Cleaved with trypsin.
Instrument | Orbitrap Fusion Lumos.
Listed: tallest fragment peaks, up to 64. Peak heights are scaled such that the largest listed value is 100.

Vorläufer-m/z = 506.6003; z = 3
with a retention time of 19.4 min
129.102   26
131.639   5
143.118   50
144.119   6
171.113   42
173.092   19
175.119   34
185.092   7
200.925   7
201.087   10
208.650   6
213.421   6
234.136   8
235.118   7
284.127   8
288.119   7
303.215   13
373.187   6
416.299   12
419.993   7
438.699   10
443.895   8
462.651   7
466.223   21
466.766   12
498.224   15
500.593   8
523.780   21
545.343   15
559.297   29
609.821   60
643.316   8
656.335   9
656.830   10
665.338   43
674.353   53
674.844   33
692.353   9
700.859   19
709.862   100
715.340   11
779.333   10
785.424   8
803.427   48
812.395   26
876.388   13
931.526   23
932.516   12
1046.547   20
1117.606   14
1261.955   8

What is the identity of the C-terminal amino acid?
Arginine [R].

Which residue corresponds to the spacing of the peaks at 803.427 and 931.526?
Observed 128.099, residue mass 128.095, matched to lysine (K).

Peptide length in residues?
It has 13 residues.

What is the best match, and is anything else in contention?
- VAETADKEEEIKR (high, 99%)

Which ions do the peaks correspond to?
a2: 143.118
b2: 171.113
int TA: 173.092
y1: 175.119
int AE: 201.087
y3++: 208.650
int TAD: 288.119
y2: 303.215
y3: 416.299
p-H2O+++: 500.593
y8++: 523.780
y4: 545.343
y9++: 559.297
y10++: 609.821
y11-H2O++: 665.338
y12-H2O++: 700.859
y12++: 709.862
y6-H2O: 785.424
y6: 803.427
y7: 931.526
y8: 1046.547

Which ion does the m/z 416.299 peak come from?
The m/z 416.299 peak is y3, meaning the last 3 residues (IKR), charge 1+.

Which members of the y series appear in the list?
y1, y2, y3, y4, y6, y7, y8, y9, y10 and y12.

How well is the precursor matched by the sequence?
Expected m/z 506.5984; deviation +3.8 ppm.

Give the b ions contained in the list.
b2.